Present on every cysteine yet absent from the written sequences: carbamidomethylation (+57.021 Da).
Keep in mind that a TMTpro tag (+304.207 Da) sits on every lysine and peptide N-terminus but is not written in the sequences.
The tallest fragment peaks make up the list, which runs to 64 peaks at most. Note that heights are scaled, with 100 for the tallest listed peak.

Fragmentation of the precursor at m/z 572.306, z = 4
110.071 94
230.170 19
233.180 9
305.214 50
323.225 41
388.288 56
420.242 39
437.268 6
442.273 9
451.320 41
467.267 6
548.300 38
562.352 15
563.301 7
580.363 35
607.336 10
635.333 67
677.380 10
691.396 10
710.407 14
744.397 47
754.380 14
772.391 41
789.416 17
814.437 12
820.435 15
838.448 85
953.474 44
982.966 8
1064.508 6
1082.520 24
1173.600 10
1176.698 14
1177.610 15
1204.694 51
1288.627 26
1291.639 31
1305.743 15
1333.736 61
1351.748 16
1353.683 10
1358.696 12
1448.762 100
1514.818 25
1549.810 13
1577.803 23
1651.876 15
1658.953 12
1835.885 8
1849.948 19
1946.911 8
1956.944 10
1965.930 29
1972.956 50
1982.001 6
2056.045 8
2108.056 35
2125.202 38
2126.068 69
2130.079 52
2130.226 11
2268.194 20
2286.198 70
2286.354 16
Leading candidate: DQSHKEN[Deamidated]EEEK 99%
Calculated mass: 2285.1957 Da | Backbone bonds with an ion: 10 of 10 | Protein match: Bifunctional coenzyme A synthase (Coasy, Q5XIA5) | Protein's organism: Rattus norvegicus | Observed mass: 2285.195 Da | Order not shown by the fragments: none
Fragment assignments: y1 = 451.320; y2 = 580.363; y4 = 838.448; y5 = 953.474; y6 = 1082.520; y7 = 1514.818; y8 = 1651.876; b1 = 420.242; b2 = 548.300; b3 = 635.333; b4 = 772.391; b5 = 1204.694; b6 = 1333.736; b7 = 1448.762; b8 = 1577.803; b10 = 1835.885; y2-H2O = 562.352; y3-H2O = 691.396; y4-H2O = 820.435; y6-H2O = 1064.508; y10-NH3 = 1849.948; b4-H2O = 754.380; a3 = 607.336; a4 = 744.397; a5 = 1176.698; a6 = 1305.743; a8 = 1549.810; precursor = 2286.198; internal-KEN[Deamidated] = 677.380; internal-HKEN[Deamidated] = 814.437; immonium H = 110.071; intact tag = 305.214

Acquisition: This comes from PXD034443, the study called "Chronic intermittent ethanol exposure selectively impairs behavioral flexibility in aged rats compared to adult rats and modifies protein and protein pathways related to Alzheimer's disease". The sample comes from Rattus norvegicus. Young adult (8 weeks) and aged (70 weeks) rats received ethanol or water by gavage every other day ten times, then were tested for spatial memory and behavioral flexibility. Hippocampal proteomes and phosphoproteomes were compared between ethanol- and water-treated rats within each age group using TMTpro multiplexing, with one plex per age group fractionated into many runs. Sample details: material: hippocampus; time: aged (70 weeks old at start); tmt mix: ethanol gavage and water gavage rats; fraction: 13. Peptides were generated by digestion with trypsin. Instrument = Q Exactive HF.